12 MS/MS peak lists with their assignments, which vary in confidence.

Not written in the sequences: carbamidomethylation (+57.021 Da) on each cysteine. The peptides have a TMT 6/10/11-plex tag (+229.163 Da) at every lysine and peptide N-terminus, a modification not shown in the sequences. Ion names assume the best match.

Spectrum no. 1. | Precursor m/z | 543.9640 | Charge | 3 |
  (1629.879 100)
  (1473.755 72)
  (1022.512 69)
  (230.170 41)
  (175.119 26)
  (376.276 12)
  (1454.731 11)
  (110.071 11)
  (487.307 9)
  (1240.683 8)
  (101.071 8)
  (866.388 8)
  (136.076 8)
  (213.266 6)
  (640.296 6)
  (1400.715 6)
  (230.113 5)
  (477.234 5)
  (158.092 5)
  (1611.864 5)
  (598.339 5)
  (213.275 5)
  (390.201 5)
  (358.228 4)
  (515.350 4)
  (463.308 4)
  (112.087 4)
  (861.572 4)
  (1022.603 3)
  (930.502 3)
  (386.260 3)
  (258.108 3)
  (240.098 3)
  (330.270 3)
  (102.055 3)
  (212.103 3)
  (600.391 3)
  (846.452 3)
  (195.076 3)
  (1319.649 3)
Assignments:
- 175.119: y1 +R
- 1240.683: y9
- 390.201: b1 +C
- 477.234: b2 +S
- 640.296: b3 +Y
- 158.092: y1-NH3
- 515.350: y2-NH3
- 1629.879: parent
- 101.071: imm. Q
- 112.087: imm. R-NH3
- 136.076: imm. Y
- 230.170: intact tag
Ranked matches:
- CSYSQGSVKR, probability 90%
Mods: only the fixed ones | Theoretical neutral mass: 1628.8710 Da | Intensity explained: 45% | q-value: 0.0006 | Protein: Putative E3 ubiquitin-protein ligase UBR7 (UBR7, Q8N806)

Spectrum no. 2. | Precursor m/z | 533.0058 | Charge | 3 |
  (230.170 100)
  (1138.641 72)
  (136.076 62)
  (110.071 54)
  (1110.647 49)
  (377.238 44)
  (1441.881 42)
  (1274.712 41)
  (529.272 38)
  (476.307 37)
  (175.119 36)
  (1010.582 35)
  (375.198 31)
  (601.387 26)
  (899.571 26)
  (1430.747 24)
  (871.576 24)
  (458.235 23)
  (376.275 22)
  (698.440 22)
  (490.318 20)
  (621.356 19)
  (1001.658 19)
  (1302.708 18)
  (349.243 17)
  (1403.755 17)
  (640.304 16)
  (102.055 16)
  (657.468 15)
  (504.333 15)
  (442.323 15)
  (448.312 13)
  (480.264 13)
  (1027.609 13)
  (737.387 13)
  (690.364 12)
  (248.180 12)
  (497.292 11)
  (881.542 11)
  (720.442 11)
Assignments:
- 376.275: y1 +K
- 504.333: y3 +GA
- 601.387: y4 +P
- 698.440: y5 +P
- 899.571: b5
- 349.243: b3-H2O++
- 871.576: a5
- 230.170: intact tag
Ranked matches:
- AKGPSPPGAK, probability 90%
Mods: only the fixed ones | Theoretical neutral mass: 1595.9968 Da | Intensity explained: 23% | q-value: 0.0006 | Protein: ATPase WRNIP1 (WRNIP1, Q96S55)

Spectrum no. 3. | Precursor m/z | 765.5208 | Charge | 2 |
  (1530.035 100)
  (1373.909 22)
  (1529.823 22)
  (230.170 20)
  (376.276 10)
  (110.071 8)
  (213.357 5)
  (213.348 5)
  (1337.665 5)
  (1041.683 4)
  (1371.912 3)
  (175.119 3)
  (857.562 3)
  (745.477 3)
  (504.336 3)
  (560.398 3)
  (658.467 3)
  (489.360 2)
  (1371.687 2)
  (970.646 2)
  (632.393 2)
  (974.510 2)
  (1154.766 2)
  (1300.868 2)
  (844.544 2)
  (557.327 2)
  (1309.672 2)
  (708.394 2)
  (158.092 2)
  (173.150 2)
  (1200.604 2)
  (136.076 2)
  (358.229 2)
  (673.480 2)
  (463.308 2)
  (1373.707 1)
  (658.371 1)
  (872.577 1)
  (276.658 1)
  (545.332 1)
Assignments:
- 376.276: y1 +K
- 489.360: y2 +L
- 560.398: y3 +A
- 673.480: y4 +I
- 872.577: y6 +AQ
- 658.467: b2 +AK
- 857.562: b4 +AQ
- 970.646: b5 +I
- 1041.683: b6 +A
- 1154.766: b7 +L
- 1530.035: parent
- 230.170: intact tag
Ranked matches:
- AKAQIALK, probability 90%
Mods: only the fixed ones | Theoretical neutral mass: 1529.0273 Da | Intensity explained: 58% | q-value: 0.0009 | Protein: Malate dehydrogenase, cytoplasmic (MDH1, P40925)

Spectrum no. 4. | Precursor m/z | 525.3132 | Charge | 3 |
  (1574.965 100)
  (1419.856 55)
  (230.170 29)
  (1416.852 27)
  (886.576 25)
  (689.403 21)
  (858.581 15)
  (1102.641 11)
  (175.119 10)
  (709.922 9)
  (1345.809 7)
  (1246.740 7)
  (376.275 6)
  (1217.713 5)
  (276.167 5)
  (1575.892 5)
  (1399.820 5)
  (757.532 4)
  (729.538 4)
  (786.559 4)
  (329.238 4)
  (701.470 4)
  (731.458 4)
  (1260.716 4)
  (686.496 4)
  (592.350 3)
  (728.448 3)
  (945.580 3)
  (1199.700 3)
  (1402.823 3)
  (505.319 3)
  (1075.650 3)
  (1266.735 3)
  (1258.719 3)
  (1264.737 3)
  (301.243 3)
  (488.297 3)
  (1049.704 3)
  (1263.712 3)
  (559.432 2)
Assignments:
- 175.119: y1 +R
- 276.167: y2 +T
- 701.470: b2 +KN
- 1102.641: b5 +ICQ
- 1199.700: b6 +P
- 1399.820: b8 +VT
- 559.432: a1
- 786.559: a3
- 230.170: intact tag
Ranked matches:
- KNICQPVTR, probability 90%
Mods: only the fixed ones | Theoretical neutral mass: 1572.9176 Da | Intensity explained: 17% | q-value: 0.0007 | Protein: Schlafen family member 5 (SLFN5, Q08AF3)

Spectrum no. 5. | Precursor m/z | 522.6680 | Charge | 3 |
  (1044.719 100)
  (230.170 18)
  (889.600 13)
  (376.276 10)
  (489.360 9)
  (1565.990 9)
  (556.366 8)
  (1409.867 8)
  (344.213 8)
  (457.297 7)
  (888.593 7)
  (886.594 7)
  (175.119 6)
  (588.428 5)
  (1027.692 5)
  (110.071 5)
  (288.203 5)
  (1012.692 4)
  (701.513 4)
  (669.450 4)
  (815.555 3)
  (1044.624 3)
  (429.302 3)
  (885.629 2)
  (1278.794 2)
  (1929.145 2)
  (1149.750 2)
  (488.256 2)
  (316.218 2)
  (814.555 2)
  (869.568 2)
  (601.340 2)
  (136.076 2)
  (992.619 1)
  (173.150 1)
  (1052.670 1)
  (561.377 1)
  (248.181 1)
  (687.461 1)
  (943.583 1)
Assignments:
- 175.119: y1 +R
- 288.203: y2 +L
- 814.555: b3 +IKN
- 1012.692: b5 +VV
- 1149.750: b6 +H
- 1278.794: b7 +E
- 1565.990: parent
- 110.071: imm. H
- 230.170: intact tag
Ranked matches:
- IKNVVHELR, probability 90%
Mods: only the fixed ones | Theoretical neutral mass: 1564.9819 Da | Intensity explained: 19% | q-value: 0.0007 | Protein: Cytoplasmic dynein 1 heavy chain 1 (DYNC1H1, Q14204)

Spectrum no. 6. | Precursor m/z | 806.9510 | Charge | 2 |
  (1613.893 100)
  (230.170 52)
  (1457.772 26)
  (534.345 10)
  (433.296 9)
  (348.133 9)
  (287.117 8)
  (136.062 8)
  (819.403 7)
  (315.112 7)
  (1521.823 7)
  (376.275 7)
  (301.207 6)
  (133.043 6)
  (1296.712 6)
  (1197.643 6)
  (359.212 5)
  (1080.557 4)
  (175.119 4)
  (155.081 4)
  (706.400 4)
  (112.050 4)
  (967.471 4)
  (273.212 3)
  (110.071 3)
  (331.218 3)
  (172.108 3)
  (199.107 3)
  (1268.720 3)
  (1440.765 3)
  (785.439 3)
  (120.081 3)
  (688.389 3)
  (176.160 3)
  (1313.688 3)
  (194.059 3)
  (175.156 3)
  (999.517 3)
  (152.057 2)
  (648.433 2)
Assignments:
- 376.275: y1 +K
- 433.296: y2 +G
- 534.345: y3 +T
- 301.207: b1 +A
- 819.403: b7
- 273.212: a1
- 120.081: imm. F
- 230.170: intact tag
Ranked matches:
- ASGGTSEFITGK, probability 90%
Mods: only the fixed ones | Theoretical neutral mass: 1611.8874 Da | Intensity explained: 28% | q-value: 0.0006 | Protein: von Willebrand factor A domain-containing protein 5A (VWA5A, O00534)

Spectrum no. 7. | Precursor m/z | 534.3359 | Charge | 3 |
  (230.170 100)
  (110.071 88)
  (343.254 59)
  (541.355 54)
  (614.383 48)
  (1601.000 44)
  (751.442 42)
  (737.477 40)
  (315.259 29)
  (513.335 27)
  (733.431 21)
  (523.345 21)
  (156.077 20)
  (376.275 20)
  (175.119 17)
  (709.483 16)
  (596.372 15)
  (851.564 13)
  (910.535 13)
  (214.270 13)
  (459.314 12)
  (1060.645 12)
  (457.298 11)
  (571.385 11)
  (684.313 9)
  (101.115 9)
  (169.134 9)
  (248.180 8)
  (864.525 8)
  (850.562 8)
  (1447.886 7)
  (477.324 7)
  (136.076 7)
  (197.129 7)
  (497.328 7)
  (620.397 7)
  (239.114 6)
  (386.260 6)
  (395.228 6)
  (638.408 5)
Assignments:
- 156.077: y1 +H
- 513.335: y2 +K
- 614.383: y3 +T
- 751.442: y4 +H
- 864.525: y5 +I
- 1060.645: y7 +PV
- 343.254: b1 +I
- 541.355: b3 +PT
- 638.408: b4 +P
- 737.477: b5 +V
- 850.562: b6 +I
- 596.372: y3-H2O
- 733.431: y4-H2O
- 523.345: b3-H2O
- 620.397: b4-H2O
- 315.259: a1
- 709.483: a5
- 1601.000: parent
- 169.134: internal PV-CO
- 197.129: internal PV
- 239.114: internal HT
- 395.228: internal PTPV
- 459.314: internal TK
- 110.071: imm. H
- 230.170: intact tag
Ranked matches:
- IPTPVIHTKH, probability 99%
Mods: only the fixed ones | Theoretical neutral mass: 1599.9866 Da | Intensity explained: 82% | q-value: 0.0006 | Protein: Creatine kinase U-type, mitochondrial (CKMT1A, P12532)

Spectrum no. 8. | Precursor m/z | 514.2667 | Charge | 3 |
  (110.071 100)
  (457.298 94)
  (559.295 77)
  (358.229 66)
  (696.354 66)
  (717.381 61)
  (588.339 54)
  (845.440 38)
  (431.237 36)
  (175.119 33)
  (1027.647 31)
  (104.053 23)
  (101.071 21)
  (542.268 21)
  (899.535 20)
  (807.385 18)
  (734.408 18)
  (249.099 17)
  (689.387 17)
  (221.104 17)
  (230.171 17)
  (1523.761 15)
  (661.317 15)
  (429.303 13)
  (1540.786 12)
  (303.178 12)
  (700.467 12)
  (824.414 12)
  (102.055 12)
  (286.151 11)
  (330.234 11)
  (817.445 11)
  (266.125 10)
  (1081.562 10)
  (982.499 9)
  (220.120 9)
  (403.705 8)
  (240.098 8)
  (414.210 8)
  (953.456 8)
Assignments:
- 175.119: y1 +R
- 303.178: y2 +Q
- 431.237: y3 +Q
- 559.295: y4 +Q
- 696.354: y5 +H
- 824.414: y6 +Q
- 953.456: y7 +E
- 358.229: b1 +Q
- 457.298: b2 +V
- 588.339: b3 +M
- 717.381: b4 +E
- 845.440: b5 +Q
- 982.499: b6 +H
- 286.151: y2-NH3
- 414.210: y3-NH3
- 542.268: y4-NH3
- 807.385: y6-NH3
- 330.234: a1
- 429.303: a2
- 689.387: a4
- 817.445: a5
- 1540.786: parent
- 266.125: internal QH
- 101.071: imm. Q
- 102.055: imm. E
- 104.053: imm. M
- 110.071: imm. H
- 230.171: intact tag
Ranked matches:
- QVMEQHQQQR, probability 99%
Mods: only the fixed ones | Theoretical neutral mass: 1539.7779 Da | Intensity explained: 83% | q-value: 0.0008 | Protein: Ena/VASP-like protein (EVL, Q9UI08)

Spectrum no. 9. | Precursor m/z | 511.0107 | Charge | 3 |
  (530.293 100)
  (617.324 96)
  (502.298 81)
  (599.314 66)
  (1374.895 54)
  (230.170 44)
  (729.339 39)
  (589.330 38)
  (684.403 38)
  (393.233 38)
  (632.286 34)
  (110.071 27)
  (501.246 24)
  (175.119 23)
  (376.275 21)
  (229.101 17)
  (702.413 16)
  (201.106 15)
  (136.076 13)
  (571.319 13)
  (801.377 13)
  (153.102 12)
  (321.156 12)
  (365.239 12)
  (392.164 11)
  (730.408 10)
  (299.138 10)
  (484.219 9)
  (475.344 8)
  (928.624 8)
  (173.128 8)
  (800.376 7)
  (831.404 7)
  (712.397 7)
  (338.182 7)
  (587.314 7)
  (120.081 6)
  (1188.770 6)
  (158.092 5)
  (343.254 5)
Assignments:
- 376.275: y1 +K
- 1188.770: y6
- 343.254: b1 +I
- 928.624: b4 +LKD
- 230.170: intact tag
Ranked matches:
- ILKDNIK, probability 75%
- IDLKLNK, probability 10%
Different peptides fit this precursor.

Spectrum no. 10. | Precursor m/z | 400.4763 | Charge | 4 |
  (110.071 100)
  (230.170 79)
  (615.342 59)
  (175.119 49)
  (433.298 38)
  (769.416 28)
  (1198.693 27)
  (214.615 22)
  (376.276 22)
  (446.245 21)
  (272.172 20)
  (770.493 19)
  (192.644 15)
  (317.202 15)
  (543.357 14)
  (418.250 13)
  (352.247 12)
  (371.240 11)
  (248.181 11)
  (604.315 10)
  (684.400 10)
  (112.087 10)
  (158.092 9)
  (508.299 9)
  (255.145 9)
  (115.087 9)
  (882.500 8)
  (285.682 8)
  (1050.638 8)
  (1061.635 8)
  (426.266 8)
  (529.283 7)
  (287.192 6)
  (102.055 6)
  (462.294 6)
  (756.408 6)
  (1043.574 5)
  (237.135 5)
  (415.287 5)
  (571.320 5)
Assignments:
- 376.276: y1 +K
- 433.298: y2 +G
- 285.682: y3++ +H
- 615.342: b4
- 769.416: b6 +PG
- 882.500: b7 +L
- 415.287: y2-H2O
- 426.266: b2-NH3
- 110.071: imm. H
- 112.087: imm. R-NH3
- 230.170: intact tag
Ranked matches:
- RGGDPGLM[+15.9949]HGK, probability 98%
Mods: oxidation on M8 | Theoretical neutral mass: 1597.8764 Da | Intensity explained: 50% | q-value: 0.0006 | Protein: Retinol dehydrogenase 14 (RDH14, Q9HBH5)

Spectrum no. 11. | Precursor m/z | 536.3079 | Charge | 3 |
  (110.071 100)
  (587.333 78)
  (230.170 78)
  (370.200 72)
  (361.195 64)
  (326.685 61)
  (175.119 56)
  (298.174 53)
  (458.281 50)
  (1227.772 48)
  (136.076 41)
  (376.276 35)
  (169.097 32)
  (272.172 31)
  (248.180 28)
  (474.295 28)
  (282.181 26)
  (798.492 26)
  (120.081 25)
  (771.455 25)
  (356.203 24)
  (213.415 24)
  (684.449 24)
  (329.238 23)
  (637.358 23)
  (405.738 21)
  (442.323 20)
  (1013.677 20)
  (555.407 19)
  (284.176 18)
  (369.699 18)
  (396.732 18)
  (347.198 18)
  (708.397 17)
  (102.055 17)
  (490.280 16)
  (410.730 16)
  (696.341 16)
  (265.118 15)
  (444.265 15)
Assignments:
- 175.119: y1 +R
- 272.172: y2 +P
- 696.341: y6
- 329.238: b1 +V
- 442.323: b2 +I
- 555.407: b3 +L
- 684.449: b4 +E
- 798.492: b5 +N
- 708.397: b11-NH3++
- 102.055: imm. E
- 110.071: imm. H
- 230.170: intact tag
Ranked matches:
- VILENIASHEPR, probability 99%
Mods: only the fixed ones | Theoretical neutral mass: 1605.9041 Da | Intensity explained: 32% | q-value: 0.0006 | Protein: Spectrin alpha chain, erythrocytic 1 (SPTA1, P02549)

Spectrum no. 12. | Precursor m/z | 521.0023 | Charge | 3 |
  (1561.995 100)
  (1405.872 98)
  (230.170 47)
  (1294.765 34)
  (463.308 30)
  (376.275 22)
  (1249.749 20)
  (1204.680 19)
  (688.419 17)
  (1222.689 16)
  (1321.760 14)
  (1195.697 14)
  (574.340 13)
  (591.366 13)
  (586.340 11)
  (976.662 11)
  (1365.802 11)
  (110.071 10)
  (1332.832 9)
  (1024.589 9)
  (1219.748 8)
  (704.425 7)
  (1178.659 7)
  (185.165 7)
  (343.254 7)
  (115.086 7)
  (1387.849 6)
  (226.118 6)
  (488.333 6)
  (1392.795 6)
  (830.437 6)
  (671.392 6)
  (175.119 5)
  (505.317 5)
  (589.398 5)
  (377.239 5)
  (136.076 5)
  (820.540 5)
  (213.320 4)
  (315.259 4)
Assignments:
- 376.275: y1 +K
- 505.317: y2 +E
- 488.333: y4++ +KI
- 343.254: b1 +L
- 586.340: b3 +QD
- 315.259: a1
- 230.170: intact tag
Ranked matches:
- LQDKIEK, probability 75%
- IQDKLEK, probability 5%
- LQDIKEK, probability 5%

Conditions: Taxonomy: Homo sapiens. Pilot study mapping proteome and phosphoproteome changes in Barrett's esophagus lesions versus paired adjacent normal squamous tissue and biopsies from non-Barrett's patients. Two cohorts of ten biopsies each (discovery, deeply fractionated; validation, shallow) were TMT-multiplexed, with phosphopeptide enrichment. Proteins were cut into peptides with trypsin. The data come from Q Exactive HF-X. Peaks come from MaxQuant's processed lists, in which most multiply charged fragments are given as 1+.